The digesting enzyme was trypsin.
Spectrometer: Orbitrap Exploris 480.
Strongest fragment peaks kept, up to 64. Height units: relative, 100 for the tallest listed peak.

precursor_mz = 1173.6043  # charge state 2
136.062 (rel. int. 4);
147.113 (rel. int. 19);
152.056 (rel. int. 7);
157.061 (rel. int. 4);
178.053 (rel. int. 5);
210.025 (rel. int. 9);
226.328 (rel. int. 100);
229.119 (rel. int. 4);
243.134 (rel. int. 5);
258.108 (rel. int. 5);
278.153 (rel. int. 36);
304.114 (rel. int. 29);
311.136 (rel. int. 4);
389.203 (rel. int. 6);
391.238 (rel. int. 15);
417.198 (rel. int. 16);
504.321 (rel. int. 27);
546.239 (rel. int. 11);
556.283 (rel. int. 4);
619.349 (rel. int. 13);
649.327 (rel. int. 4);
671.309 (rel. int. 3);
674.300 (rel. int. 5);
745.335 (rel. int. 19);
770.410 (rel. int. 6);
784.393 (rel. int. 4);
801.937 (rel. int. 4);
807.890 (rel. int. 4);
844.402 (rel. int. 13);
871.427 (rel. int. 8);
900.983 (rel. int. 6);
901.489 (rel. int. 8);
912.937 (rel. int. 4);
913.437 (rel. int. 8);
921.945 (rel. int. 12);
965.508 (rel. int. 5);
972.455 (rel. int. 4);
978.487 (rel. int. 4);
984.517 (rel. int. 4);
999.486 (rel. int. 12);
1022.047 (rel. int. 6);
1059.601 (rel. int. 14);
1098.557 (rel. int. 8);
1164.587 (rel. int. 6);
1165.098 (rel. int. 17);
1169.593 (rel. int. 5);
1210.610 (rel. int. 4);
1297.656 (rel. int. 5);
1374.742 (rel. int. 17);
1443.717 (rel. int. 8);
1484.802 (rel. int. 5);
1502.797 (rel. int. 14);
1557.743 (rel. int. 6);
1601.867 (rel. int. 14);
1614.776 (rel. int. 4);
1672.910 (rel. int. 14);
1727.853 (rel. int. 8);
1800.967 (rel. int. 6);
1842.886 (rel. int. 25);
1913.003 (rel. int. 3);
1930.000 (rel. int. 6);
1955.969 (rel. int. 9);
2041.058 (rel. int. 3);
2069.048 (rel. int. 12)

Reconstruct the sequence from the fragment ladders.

The neutral mass is 2345.194 Da for the 2+ precursor at m/z 1173.6043.

y series, C-terminal residue first, counted from water plus a proton (19.018):
y1 147.113: +128.095 = K
y2 278.153: +131.040 = M
y3 391.238: +113.085 = L/I
y4 504.321: +113.083 = L/I
y5 619.349: +115.028 = D
y ion 1059.601: +440.252 = an unresolved gap
y ion 1374.742: +315.141 = a mass that would fit E + W
y ion 1502.797: +128.055 = Q
y ion 1601.867: +99.070 = V
y ion 1672.910: +71.043 = A
y ion 1800.967: +128.057 = Q
y ion 1930.000: +129.033 = E
Remainder from the last y ion to MH+: 416.20 = an unresolved gap

Here is the b series, read from the N-terminus and starting from a proton (1.007):
b ion 304.114: +303.107 = an unresolved gap
b ion 417.198: +113.084 = L/I
b ion 546.239: +129.041 = E
b ion 674.300: +128.061 = Q
b ion 745.335: +71.035 = A
b ion 844.402: +99.067 = V
b ion 972.455: +128.053 = Q
b ion 1443.717: +471.262 = an unresolved gap
b ion 1557.743: +114.026 = N
b ion 1614.776: +57.033 = G
b ion 1727.853: +113.077 = L/I
b ion 1842.886: +115.033 = D
b ion 1955.969: +113.083 = L/I
b ion 2069.048: +113.079 = L/I
End of the b ladder to MH+ - H2O: 259.14 = a mass that would fit K + M

b 1443.717 plus y 1059.601 differs from the neutral mass plus two protons by 156.11 = R

What the steps support is [303.107]LEQAVQ[315.141]RNGLDLLMK; they leave the rest open. Mass does not tell L from I, so L stands for either.

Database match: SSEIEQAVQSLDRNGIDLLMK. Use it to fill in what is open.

SSE accounts for the 303.107 gap (calc. 303.107).
SLD accounts for the 315.141 gap (calc. 315.143).
The peptide's calculated mass is 2345.190 Da.

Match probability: 99%
Peak labels: y1 +K at 147.11; y2 +M at 278.15; y3 +L at 391.24; y4 +L at 504.32; y5 +D at 619.35; y9 at 1059.60; y12 +SLD at 1374.74; y13 +Q at 1502.80; y14 +V at 1601.87; y15 +A at 1672.91; y16 +Q at 1800.97; y16 2+ at 900.98; y17 +E at 1930.00; y17 2+ at 965.51; y18 2+ +I at 1022.05; b3 +SSE at 304.11; b4 +I at 417.20; b5 +E at 546.24; b6 +Q at 674.30; b7 +A at 745.34; b8 +V at 844.40; b9 +Q at 972.46; b13 at 1443.72; b14 +N at 1557.74; b15 +G at 1614.78; b15 2+ at 807.89; b16 +I at 1727.85; b17 +D at 1842.89; b17 2+ at 921.95; b18 +L at 1955.97; b18 2+ at 978.49; b19 +L at 2069.05; y13-H2O at 1484.80; b2-H2O at 157.06; b17-H2O 2+ at 912.94; b17-NH3 2+ at 913.44; a4 at 389.20; a19 at 2041.06; p-H2O 2+ at 1164.59; p-NH3 2+ at 1165.10; LD internal at 229.12; EI internal at 243.13; EQ internal at 258.11; y16 2+ isotope at 901.49